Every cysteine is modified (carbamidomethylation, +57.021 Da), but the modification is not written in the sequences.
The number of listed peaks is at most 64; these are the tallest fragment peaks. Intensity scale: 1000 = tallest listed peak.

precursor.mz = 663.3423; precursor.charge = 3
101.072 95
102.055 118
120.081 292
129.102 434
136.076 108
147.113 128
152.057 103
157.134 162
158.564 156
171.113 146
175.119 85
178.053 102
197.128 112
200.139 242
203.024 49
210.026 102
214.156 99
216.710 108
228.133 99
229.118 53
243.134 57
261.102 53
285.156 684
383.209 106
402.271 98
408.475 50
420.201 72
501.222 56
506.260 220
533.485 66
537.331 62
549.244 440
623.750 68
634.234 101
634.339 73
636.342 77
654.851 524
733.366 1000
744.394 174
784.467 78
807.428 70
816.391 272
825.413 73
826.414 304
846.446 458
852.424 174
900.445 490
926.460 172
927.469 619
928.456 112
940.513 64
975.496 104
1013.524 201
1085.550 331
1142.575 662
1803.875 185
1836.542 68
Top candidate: KALTEANGDIELAIENMR 0.90
Elemental formula: C83H142N24O30S
Monoisotopic mass: 1987.0044 Da
Precursor error: +0.3 ppm
Bonds covered: 8 of 17
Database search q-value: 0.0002
Protein: Elongation factor Ts (tsf, P0A6P3)
Organism: Escherichia coli
Precursor neutral mass: 1987.005 Da
Residues whose order the peaks leave open: K1-A2, L3-D9, A13-I14, N16-M17
Peak assignments: immonium E (102.055), y1 (175.119), b2 (200.139), y3 (420.201), y4 (549.244), y6 (733.366), y7 (846.446), b9 (900.445), y8 (975.496), b10 (1013.524), b11 (1142.575)

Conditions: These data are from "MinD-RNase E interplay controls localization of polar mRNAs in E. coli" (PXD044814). This one is from Escherichia coli. The proteins underwent trypsin digestion. Mass spectrometer used: Q Exactive Plus. Multiply charged fragments may be listed at their singly charged m/z, since the data were charge-deconvoluted.